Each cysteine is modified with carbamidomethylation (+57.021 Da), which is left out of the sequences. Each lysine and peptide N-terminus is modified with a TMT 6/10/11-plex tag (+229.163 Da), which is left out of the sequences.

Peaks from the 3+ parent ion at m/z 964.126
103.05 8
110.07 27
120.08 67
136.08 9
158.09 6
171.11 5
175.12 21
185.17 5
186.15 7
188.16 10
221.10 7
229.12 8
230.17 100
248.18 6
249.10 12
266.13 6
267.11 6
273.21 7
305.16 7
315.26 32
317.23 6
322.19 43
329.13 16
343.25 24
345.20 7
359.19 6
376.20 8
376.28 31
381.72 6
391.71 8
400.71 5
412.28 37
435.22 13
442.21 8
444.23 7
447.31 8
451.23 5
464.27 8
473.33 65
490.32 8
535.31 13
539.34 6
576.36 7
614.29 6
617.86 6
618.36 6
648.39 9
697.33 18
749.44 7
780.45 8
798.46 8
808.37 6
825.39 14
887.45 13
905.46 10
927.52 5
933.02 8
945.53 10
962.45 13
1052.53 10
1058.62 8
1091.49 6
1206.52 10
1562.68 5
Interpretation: LCP[Oxidation]TTSFLVENLDEHQM[Oxidation]YEFR
Estimated confidence: very weak
Fragment ions:
m/z 110.07: immonium H
m/z 120.08: immonium F
m/z 136.08: immonium Y
m/z 158.09: y1-NH3
m/z 175.12: y1
m/z 230.17: tag ion
m/z 305.16: y2-NH3
m/z 315.26: a1
m/z 322.19: y2
m/z 343.25: b1
m/z 451.23: y3
m/z 614.29: y4
m/z 697.33: y5-CH4SO
m/z 825.39: y6-CH4SO
m/z 887.45: b6-H2O
m/z 905.46: b6
m/z 962.45: y7-CH4SO
m/z 1052.53: b7
m/z 1091.49: y8-CH4SO
m/z 1206.52: y9-CH4SO
m/z 1562.68: y12-CH4SO

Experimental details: The sample originates from Mus musculus. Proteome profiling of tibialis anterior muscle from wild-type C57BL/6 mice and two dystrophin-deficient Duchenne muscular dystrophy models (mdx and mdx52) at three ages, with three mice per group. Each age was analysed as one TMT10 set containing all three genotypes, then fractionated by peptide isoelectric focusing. Conditions of this sample: strain: C57BL/6 background; material: tibialis anterior muscle; health: mixed: healthy and Duchenne muscular dystrophy models; time: 80 weeks of age; multiplexed genotypes: wild type, mdx, mdx52 (3 mice each); fraction: IEF fraction 40. Digestion of the proteins employed trypsin. MS instrument: Q Exactive | fragmentation: HCD.